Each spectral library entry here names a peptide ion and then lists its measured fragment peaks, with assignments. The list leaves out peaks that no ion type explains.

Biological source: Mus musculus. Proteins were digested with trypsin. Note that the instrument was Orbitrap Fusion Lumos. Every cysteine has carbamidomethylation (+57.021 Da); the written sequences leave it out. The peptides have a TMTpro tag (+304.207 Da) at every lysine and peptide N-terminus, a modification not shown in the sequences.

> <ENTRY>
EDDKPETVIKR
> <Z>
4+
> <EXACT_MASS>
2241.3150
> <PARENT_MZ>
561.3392
Peak m/z, INTENSITY, Ion
175.120, 100, y1
305.216, 71, cleaved tag
434.263, 23, b1
460.821, 25, y5++
527.015, 30, y8+++
548.813, 57, b4++
549.295, 57, b2
573.869, 20, y7++
574.375, 20, y7++ isotope
661.866, 22, b6++
664.316, 90, b3
703.494, 17, y3-NH3
1146.717, 73, y7
END
Posterior probability: 0.99

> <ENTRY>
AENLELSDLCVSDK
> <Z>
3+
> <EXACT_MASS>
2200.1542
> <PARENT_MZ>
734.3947
Peak m/z, INTENSITY, Ion
102.056, 22, Imm-E
183.114, 8, int LS-H2O
201.125, 10, int LS
243.135, 5, int LE
305.216, 16, cleaved tag
376.252, 13, b1
451.321, 43, y1
505.294, 23, b2
566.351, 24, y2
619.339, 91, b3
653.381, 72, y3
704.427, 7, a4
732.423, 56, b4
752.455, 17, y4
833.468, 11, a5
861.464, 100, b5
912.480, 14, y5
974.562, 13, b6
1176.614, 16, b8
END
Posterior probability: 0.99

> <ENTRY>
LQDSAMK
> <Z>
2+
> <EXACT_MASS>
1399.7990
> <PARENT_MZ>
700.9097
Peak m/z, INTENSITY, Ion
305.215, 71, cleaved tag
390.305, 49, a1
402.166, 8, int QDSA
418.300, 89, b1
451.322, 81, y1
518.365, 7, a2
546.356, 38, b2
582.362, 48, y2
653.399, 42, y3
661.388, 100, b3
720.423, 9, a4
722.417, 6, y4-H2O
730.411, 6, b4-H2O
740.432, 74, y4
748.418, 54, b4
791.466, 19, a5
819.458, 73, b5
855.459, 36, y5
950.494, 43, b6
966.494, 14, y6-NH3
983.513, 30, y6
END
Posterior probability: 0.99

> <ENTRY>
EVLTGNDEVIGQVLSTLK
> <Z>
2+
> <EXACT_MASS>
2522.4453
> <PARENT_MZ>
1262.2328
Peak m/z, INTENSITY, Ion
434.261, 100, b1
451.321, 68, y1
533.329, 59, b2
646.413, 72, b3
665.458, 28, y3
747.449, 34, b4
752.491, 34, y4
1033.554, 35, b7
1162.607, 28, b8
END
Posterior probability: 0.99

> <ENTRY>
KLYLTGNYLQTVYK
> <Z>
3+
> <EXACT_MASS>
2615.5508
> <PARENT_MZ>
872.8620
Peak m/z, INTENSITY, Ion
101.072, 18, Imm-Q
136.076, 30, Imm-Y
305.217, 31, cleaved tag
369.264, 20, b1++
451.321, 71, y1
507.338, 31, b3++
563.881, 35, b4++
614.387, 100, y2
699.939, 84, b7++
713.453, 35, y3
737.523, 19, b1
781.471, 48, b8++
814.506, 38, y4
850.609, 13, b2
1055.648, 16, y6
END
Posterior probability: 0.99